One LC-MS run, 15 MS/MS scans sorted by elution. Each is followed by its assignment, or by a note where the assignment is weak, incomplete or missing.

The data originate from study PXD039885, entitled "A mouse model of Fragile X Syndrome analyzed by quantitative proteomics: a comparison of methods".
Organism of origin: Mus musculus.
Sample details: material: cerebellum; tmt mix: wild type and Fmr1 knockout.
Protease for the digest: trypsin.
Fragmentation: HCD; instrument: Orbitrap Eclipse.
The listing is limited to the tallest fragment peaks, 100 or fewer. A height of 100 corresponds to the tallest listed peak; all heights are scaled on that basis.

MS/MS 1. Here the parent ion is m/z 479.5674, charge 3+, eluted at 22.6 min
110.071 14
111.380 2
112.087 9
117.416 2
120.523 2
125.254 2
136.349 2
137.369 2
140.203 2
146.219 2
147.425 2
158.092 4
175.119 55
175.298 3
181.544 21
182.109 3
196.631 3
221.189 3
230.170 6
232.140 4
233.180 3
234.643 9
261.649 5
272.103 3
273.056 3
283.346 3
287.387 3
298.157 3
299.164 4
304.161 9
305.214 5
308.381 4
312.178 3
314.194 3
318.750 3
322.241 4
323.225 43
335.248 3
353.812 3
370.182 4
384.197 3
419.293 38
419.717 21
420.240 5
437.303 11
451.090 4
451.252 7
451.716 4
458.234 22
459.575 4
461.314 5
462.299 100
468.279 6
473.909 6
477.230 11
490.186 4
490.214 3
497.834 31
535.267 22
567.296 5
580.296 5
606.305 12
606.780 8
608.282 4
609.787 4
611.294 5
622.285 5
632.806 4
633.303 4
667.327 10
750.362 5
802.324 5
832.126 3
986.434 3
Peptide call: [TMTpro]-DDAM[Oxidation]SEHRR
Estimated confidence: medium
Explained peaks: 175.119 is y1, 458.234 is precursor-CH4SO^3, 535.267 is b2, 419.717 is y7-CH4SO^2, 110.071 is imm(H), 606.305 is b3, 667.327 is y5-NH3, 234.643 is y3^2, 112.087 is imm(R-NH3), 451.252 is y3-NH3, 468.279 is y3, 580.296 is y4-NH3, 305.214 is cleaved tag, 420.240 is b1, 299.164 is y4^2, 451.716 is y7^2, 158.092 is y1-NH3, 314.194 is y2-NH3

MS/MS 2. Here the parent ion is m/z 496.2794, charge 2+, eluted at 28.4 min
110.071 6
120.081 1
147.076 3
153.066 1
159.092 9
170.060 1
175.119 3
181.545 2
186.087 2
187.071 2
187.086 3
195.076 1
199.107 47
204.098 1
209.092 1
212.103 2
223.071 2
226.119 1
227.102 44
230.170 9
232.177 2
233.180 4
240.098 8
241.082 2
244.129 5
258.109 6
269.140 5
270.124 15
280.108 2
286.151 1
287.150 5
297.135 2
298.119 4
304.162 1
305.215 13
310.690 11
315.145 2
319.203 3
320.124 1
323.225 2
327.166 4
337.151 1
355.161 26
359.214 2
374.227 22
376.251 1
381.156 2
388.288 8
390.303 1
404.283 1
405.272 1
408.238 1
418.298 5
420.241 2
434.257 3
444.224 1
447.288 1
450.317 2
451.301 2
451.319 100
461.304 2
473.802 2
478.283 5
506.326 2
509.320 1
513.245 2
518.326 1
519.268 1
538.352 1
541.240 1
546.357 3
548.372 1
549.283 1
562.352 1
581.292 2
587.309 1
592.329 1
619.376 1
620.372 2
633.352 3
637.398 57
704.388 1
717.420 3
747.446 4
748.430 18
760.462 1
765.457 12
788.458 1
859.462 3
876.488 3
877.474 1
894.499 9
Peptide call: no reliable match

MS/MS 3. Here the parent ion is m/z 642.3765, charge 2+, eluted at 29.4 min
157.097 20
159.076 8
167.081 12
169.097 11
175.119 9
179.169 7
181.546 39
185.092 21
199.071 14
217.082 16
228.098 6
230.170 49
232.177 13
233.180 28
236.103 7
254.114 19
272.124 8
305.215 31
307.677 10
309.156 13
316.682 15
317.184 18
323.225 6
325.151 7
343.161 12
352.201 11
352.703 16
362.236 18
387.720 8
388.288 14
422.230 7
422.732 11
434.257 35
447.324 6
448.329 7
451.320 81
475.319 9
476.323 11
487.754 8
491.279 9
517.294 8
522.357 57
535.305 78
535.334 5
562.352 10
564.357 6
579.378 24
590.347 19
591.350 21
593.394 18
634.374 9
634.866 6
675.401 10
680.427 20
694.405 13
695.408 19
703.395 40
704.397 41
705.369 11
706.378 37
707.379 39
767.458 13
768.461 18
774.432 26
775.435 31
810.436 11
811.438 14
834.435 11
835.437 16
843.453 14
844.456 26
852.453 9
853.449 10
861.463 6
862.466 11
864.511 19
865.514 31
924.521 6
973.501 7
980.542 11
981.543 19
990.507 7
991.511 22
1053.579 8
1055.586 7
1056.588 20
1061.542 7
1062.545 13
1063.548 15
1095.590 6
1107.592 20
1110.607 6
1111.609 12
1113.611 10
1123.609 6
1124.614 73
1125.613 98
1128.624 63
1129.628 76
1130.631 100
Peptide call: no confident match

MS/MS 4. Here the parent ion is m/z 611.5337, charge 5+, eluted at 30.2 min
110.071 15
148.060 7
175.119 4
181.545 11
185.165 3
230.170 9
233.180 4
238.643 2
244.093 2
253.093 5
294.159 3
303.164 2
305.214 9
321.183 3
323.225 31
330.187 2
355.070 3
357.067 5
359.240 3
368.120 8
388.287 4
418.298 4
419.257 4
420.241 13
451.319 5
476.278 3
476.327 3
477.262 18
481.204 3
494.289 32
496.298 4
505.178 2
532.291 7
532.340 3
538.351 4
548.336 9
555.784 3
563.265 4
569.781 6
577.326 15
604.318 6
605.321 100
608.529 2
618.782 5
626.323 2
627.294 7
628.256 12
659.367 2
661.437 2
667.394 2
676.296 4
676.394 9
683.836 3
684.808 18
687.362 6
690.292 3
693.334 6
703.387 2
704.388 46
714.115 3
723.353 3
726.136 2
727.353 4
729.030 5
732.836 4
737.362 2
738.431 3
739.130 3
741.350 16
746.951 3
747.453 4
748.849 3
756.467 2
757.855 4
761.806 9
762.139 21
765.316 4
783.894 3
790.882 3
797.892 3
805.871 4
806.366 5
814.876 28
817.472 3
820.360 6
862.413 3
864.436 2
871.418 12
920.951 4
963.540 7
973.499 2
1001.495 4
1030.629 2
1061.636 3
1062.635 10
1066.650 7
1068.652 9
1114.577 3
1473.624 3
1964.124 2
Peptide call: no peptide assigned

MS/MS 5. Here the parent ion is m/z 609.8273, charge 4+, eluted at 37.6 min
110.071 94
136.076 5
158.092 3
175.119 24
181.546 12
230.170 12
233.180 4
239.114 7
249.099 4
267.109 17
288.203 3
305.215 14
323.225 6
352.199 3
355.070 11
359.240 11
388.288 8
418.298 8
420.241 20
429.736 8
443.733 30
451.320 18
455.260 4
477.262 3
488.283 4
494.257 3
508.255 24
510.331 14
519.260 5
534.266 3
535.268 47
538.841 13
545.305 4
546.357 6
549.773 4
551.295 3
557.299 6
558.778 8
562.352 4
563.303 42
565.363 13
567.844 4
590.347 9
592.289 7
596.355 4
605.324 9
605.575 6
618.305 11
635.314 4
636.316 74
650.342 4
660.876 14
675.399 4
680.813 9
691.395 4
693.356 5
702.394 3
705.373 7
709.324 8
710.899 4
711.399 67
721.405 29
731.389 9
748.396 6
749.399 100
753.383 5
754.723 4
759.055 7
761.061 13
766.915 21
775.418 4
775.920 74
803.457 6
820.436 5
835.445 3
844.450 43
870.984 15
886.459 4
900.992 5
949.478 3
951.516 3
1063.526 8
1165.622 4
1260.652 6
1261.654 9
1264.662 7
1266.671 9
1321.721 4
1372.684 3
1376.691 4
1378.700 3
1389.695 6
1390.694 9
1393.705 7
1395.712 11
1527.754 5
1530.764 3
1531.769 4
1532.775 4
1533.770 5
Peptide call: [TMTpro]-DDFK[TMTpro]SSVYHLM[Oxidation]NSLR
Estimated confidence: low
Next best: [TMTpro]-DDFK[TMTpro]SSVYLHM[Oxidation]NSLR, very low
The peaks leave doubt about the order of one residue pair.
Explained peaks under the best match: 749.399 is y6, 110.071 is imm(H), 636.316 is y5, 775.920 is b8^2, 535.268 is b2, 844.450 is b9^2, 563.303 is b9^3, 443.733 is y7^2, 175.119 is y1, 766.915 is b8-H2O^2, 420.241 is b1, 305.215 is cleaved tag, 731.389 is y6-H2O, 605.324 is precursor-H2O^4, 605.575 is precursor-NH3^4, 136.076 is imm(Y), 900.992 is b10^2, 754.723 is b14^3, 886.459 is y7, 288.203 is y2, 158.092 is y1-NH3, 835.445 is b9-H2O^2, 951.516 is y13^2

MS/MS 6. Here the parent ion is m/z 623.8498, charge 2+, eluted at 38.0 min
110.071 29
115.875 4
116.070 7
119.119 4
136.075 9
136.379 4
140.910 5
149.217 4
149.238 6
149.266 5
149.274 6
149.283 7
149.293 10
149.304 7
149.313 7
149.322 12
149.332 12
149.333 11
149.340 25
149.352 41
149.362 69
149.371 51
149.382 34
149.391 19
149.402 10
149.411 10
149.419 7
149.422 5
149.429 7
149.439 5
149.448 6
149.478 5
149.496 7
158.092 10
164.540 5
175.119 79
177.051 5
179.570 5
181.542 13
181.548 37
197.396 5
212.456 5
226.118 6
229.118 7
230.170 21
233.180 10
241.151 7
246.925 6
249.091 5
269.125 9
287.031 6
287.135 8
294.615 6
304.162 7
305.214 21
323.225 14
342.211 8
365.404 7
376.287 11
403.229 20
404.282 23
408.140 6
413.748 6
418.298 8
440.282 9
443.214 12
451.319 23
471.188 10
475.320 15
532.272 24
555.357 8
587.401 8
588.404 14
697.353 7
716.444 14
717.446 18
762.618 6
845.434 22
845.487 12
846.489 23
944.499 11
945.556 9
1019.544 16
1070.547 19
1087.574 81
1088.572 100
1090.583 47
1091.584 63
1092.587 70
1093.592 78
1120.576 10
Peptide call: unknown

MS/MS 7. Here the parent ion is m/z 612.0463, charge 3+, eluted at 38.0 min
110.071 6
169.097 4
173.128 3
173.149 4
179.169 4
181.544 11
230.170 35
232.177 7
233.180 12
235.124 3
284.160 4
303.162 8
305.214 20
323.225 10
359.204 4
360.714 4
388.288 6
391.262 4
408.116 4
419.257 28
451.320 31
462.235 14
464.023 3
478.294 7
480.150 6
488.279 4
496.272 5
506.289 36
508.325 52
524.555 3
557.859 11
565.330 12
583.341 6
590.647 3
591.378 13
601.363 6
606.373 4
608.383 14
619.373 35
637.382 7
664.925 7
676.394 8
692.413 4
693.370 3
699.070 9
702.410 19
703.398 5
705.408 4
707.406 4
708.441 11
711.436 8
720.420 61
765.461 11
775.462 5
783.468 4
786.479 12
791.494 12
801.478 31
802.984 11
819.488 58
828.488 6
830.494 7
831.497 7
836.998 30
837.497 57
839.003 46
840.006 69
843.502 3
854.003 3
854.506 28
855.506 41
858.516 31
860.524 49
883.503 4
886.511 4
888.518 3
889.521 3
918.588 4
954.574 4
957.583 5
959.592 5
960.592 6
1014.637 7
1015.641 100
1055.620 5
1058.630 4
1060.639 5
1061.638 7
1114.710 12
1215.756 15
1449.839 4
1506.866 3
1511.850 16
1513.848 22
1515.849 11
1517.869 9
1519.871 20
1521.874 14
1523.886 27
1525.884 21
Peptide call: unknown

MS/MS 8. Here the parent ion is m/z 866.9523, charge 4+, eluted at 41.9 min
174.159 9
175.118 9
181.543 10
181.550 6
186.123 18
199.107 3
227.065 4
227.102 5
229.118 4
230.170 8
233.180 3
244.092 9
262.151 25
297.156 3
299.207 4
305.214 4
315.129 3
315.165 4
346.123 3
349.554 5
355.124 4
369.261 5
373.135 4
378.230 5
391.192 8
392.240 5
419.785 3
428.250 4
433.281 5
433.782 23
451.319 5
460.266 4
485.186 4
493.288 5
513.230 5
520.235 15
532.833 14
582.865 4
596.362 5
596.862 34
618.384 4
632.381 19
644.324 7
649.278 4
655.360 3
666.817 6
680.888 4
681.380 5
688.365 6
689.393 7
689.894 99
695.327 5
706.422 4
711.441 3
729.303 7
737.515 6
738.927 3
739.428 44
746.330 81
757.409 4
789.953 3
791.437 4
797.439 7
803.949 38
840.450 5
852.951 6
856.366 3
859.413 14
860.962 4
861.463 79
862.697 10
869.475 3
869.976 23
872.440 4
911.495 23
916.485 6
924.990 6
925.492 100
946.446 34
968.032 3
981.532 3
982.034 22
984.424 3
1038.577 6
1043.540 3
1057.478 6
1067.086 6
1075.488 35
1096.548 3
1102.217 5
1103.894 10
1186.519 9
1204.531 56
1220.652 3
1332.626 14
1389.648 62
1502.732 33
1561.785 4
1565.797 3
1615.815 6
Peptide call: unidentified

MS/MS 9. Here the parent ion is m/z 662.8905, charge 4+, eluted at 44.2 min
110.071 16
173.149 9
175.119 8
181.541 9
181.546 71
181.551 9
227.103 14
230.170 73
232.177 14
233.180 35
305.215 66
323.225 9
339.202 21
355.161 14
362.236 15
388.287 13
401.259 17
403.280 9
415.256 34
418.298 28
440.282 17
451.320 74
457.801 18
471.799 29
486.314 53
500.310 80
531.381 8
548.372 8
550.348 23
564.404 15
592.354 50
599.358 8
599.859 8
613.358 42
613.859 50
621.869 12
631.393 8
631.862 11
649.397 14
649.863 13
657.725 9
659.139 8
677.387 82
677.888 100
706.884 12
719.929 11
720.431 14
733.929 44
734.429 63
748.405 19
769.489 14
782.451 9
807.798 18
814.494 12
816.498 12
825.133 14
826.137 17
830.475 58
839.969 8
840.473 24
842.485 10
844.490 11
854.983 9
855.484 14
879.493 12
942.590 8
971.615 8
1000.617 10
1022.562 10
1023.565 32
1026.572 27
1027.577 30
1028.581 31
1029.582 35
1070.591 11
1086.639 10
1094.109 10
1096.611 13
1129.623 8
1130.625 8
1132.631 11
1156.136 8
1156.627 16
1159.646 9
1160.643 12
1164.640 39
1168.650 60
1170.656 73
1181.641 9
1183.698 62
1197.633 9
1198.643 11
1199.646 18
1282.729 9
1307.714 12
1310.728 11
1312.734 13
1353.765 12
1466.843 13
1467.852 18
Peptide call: unknown

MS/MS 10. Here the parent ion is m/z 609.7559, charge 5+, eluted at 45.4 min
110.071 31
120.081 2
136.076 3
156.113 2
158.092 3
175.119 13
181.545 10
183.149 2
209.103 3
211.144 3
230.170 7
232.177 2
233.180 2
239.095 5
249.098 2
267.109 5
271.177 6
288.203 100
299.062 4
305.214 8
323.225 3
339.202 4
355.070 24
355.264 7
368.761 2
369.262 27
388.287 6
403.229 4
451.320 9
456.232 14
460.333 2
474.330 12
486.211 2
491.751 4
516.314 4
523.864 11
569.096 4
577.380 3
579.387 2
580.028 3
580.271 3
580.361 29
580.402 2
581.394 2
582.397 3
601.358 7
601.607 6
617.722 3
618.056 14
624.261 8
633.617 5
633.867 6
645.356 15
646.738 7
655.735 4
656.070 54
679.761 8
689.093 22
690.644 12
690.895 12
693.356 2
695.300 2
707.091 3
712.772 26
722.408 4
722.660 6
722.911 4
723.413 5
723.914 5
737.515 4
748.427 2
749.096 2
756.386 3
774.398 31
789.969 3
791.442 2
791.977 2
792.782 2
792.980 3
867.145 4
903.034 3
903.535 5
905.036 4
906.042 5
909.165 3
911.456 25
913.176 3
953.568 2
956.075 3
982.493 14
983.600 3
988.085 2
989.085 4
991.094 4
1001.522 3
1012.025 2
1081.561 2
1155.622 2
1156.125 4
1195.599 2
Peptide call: none found

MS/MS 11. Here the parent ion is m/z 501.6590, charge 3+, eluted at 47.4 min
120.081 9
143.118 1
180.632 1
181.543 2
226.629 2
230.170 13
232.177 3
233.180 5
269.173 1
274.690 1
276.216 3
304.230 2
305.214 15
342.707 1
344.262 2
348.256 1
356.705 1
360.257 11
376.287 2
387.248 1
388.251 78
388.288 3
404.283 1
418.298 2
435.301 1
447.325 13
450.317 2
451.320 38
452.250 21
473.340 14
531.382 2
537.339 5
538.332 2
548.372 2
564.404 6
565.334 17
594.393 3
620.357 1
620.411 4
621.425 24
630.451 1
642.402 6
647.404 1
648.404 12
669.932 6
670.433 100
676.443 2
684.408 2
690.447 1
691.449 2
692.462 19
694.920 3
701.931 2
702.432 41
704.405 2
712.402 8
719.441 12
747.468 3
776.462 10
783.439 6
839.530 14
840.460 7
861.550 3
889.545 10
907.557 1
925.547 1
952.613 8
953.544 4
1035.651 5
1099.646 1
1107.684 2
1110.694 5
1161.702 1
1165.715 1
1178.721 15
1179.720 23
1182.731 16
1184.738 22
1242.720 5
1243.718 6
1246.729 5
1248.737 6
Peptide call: no reliable match

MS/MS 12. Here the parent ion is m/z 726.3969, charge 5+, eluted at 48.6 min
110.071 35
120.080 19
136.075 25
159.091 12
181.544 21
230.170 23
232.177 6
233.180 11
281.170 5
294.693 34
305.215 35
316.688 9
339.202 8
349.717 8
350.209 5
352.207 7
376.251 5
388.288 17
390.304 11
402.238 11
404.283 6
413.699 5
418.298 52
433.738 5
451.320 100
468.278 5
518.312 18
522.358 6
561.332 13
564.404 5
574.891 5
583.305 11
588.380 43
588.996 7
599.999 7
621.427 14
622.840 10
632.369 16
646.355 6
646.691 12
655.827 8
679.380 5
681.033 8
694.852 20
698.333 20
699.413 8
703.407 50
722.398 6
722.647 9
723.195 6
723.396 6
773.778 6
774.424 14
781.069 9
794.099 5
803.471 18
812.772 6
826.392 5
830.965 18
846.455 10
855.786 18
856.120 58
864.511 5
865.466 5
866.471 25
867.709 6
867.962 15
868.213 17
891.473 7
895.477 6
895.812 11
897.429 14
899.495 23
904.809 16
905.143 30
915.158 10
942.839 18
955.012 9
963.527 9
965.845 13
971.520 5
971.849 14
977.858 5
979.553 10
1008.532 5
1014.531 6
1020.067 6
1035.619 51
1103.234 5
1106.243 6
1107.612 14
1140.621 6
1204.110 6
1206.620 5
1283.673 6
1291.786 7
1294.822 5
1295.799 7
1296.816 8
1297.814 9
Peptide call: [TMTpro]-YDDQAWARPPK[TMTpro]PPTFGEFLSQHK[TMTpro]
Estimated confidence: high
Modifications: a TMTpro tag on the N-terminus, a TMTpro tag on K11 and a TMTpro tag on K23 | Elemental formula: C150[13C]21H254N36[15N]6O44
Explained peaks: 451.320 is y1, 588.380 is y2, 305.215 is cleaved tag, 110.071 is imm(H), 294.693 is y2^2, 905.143 is b18^3 13C, 136.075 is imm(Y), 698.333 is b3, 120.080 is imm(F), 855.786 is b17^3, 803.471 is y4, 904.809 is b18^3, 971.849 is b20^3 13C, 897.429 is b5, 1107.612 is b14-H2O^2, 159.091 is imm(W), 646.691 is b11^3 13C, 402.238 is y4^2, 583.305 is b2, 846.455 is y12^2, 655.827 is b8^2, 699.413 is y3-NH3, 812.772 is b16^3, 646.355 is b11^3, 826.392 is b4, 350.209 is y3-NH3^2, 468.278 is b1, 971.520 is b20^3

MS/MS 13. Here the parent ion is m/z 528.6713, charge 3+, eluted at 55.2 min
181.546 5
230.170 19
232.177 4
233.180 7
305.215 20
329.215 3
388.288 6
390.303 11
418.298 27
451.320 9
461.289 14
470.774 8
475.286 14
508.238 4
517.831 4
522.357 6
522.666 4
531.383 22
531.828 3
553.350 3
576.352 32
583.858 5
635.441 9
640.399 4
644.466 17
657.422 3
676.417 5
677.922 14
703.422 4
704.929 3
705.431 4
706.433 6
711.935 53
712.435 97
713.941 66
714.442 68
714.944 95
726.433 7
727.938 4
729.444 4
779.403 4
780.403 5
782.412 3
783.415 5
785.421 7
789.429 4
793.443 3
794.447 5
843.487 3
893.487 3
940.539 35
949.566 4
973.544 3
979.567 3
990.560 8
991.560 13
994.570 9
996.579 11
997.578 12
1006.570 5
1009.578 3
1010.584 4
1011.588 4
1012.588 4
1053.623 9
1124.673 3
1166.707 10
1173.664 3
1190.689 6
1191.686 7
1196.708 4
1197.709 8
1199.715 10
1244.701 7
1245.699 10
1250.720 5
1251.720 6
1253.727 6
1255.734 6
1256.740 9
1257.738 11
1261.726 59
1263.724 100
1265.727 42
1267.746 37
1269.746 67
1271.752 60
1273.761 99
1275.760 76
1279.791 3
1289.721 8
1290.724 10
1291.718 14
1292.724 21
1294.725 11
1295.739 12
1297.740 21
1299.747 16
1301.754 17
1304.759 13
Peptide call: unknown

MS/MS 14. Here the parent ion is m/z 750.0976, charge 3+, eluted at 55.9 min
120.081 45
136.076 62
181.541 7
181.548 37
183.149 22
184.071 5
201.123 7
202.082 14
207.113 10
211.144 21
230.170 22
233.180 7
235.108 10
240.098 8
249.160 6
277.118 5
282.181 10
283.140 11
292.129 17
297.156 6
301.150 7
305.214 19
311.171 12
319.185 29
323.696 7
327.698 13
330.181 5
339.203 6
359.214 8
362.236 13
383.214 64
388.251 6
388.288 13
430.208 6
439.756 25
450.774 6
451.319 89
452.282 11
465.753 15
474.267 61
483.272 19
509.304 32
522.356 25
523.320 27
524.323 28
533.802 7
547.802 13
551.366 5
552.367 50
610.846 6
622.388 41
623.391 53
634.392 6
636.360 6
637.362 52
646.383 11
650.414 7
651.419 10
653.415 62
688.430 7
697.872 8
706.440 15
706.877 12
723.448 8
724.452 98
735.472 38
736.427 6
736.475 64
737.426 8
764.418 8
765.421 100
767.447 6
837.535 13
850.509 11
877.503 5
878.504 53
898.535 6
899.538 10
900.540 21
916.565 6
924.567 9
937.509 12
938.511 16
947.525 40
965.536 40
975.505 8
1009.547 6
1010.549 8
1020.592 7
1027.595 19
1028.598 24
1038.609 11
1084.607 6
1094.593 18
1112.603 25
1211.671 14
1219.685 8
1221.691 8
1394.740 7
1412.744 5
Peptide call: no confident match
Some peaks fit a peptide that may have been co-isolated: [TMTpro]-GFQQISFVNSIATTK[TMTpro], 3+, precursor 750.43. Ions: 451.319 is y1, 509.304 is b2, 552.367 is y2, 637.362 is b3, 653.415 is y3, 724.452 is y4, 765.421 is b4, 837.535 is y5, 878.504 is b5, 924.567 is y6, 965.536 is b6, 1038.609 is y7, 1112.603 is b7, 1211.671 is b8, 1412.744 is b10

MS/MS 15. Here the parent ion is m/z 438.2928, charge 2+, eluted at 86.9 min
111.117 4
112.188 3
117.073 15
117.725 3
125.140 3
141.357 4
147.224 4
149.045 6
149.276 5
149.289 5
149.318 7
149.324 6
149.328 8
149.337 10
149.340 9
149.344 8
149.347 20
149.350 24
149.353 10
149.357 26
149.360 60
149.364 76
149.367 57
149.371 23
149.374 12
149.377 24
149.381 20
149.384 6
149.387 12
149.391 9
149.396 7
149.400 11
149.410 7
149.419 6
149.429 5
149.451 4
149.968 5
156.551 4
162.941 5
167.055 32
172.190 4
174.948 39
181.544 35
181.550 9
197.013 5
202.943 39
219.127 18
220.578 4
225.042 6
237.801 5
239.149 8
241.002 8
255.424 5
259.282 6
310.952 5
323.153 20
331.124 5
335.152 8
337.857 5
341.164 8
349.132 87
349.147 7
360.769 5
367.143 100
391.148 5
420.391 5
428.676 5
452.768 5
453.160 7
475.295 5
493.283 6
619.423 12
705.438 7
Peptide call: no confident match